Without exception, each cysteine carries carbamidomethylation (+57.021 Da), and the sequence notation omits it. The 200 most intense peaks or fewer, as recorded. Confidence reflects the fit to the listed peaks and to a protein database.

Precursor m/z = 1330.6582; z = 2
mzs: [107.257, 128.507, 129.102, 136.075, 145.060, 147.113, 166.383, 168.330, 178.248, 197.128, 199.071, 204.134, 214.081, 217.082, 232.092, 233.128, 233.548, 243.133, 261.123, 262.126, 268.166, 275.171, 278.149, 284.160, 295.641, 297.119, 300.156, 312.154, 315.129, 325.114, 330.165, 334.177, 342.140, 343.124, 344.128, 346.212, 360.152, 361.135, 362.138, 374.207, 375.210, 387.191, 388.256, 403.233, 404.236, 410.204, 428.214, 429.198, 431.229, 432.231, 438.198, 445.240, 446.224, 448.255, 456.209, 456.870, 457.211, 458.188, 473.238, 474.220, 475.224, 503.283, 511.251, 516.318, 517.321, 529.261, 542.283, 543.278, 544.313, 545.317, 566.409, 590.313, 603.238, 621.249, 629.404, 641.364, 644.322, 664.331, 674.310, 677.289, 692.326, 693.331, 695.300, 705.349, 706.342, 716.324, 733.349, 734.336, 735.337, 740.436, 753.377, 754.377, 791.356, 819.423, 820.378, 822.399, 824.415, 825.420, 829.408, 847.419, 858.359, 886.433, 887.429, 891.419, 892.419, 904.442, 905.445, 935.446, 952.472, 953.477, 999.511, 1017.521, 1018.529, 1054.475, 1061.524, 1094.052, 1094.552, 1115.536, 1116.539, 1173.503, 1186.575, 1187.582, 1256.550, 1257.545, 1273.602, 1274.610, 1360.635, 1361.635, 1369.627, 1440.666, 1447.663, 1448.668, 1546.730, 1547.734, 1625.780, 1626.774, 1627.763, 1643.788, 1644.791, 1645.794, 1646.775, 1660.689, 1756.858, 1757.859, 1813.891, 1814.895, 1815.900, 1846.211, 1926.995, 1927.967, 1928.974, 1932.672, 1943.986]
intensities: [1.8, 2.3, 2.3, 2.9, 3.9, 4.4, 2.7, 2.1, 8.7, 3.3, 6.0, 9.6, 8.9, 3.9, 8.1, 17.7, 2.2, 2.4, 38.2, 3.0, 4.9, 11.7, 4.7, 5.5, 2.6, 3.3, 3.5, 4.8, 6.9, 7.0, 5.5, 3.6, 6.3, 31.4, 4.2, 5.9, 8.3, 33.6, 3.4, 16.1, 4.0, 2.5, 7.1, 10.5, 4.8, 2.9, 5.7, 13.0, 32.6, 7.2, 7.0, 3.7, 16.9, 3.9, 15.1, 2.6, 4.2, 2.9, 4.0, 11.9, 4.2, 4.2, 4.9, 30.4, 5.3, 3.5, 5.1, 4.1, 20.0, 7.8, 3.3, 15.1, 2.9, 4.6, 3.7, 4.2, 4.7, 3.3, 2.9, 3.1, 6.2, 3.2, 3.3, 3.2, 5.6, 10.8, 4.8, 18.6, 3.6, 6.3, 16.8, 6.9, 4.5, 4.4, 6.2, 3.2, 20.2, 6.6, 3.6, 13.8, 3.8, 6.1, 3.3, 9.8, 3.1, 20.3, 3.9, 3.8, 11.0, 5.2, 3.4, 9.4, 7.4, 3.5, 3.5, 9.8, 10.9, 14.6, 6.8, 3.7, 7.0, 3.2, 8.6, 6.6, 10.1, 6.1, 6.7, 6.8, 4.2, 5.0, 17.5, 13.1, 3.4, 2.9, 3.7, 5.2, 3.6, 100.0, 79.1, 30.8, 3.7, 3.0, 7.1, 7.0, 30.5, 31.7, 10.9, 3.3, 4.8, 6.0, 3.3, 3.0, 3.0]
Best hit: SGSQ(deam)IPYIGLPVSSSAYQAYSDIAGK [low] or SGSQ(deam)IPYLGLPVSSSAYQAYSDIAGK [low]
Leucine and isoleucine cannot be told apart here.
Precursor neutral mass: 2659.302 Da
Fragment ions under the best match:
ion	m/z
y(1)-H2O+	129.102
imm. Y	136.075
b(2)+	145.060
y(1)+	147.113
internal-PV	197.128
internal-SQ(deam)-H2O	199.071
y(2)+	204.134
b(3)-H2O+	214.081
internal-SQ(deam)	217.082
b(3)+	232.092
internal-PY-CO	233.128
internal-Q(deam)I	243.133
internal-PY	261.123
internal-PY iso1	262.126
internal-GLP	268.166
y(3)+	275.171
internal-PVS	284.160
internal-DIA	300.156
internal-SQ(deam)I-H2O	312.154
internal-SQ(deam)I	330.165
internal-YIG	334.177
b(4)-H2O+	343.124
b(4)-H2O+ iso1	344.128
b(4)+	361.135
b(4)+ iso1	362.138
internal-IPY	374.207
internal-IPY iso1	375.210
y(4)+	388.256
internal-PYIG	431.229
internal-PYIG iso1	432.231
a(5)+	446.224
b(5)-H2O+	456.209
b(5)-H2O+ iso1	457.211
b(5)+	474.220
b(5)+ iso1	475.224
y(5)+	503.283
internal-PVSSSA	529.261
internal-PYIGL	544.313
internal-PYIGL iso1	545.317
y(6)+	590.313
internal-PYIGLP	641.364
a(7)+	706.342
b(7)-H2O+	716.324
b(7)+	734.336
b(7)+ iso1	735.337
y(7)+	753.377
y(7)+ iso1	754.377
a(8)+	819.423
y(16)++	822.399
y(8)+	824.415
y(8)+ iso1	825.420
b(8)-H2O+	829.408
b(8)+	847.419
b(9)-H2O+	886.433
b(9)-H2O+ iso1	887.429
b(9)+	904.442
b(9)+ iso1	905.445
y(9)-NH3+	935.446
y(9)+	952.472
y(9)+ iso1	953.477
b(10)-H2O+	999.511
b(10)+	1017.521
b(10)+ iso1	1018.529
y(21)++	1094.052
y(21)++ iso1	1094.552
y(10)+	1115.536
y(10)+ iso1	1116.539
y(11)+	1186.575
y(11)+ iso1	1187.582
y(12)+	1273.602
y(12)+ iso1	1274.610
y(13)+	1360.635
y(13)+ iso1	1361.635
y(14)+	1447.663
y(14)+ iso1	1448.668
y(15)+	1546.730
y(15)+ iso1	1547.734
y(16)-H2O+	1625.780
y(16)-NH3+	1626.774
y(16)+	1643.788
y(16)+ iso1	1644.791
y(16)+ iso2	1645.794
y(17)+	1756.858
y(17)+ iso1	1757.859
y(18)+	1813.891
y(18)+ iso1	1814.895
y(18)+ iso2	1815.900
y(19)+	1926.995

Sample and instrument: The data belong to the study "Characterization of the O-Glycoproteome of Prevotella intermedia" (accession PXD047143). organism=Prevotella intermedia ATCC 25611 = DSM 20706. Experimental condition: strain: ATCC 25611. Digestion of the proteins employed trypsin. Acquired on Orbitrap Fusion Lumos.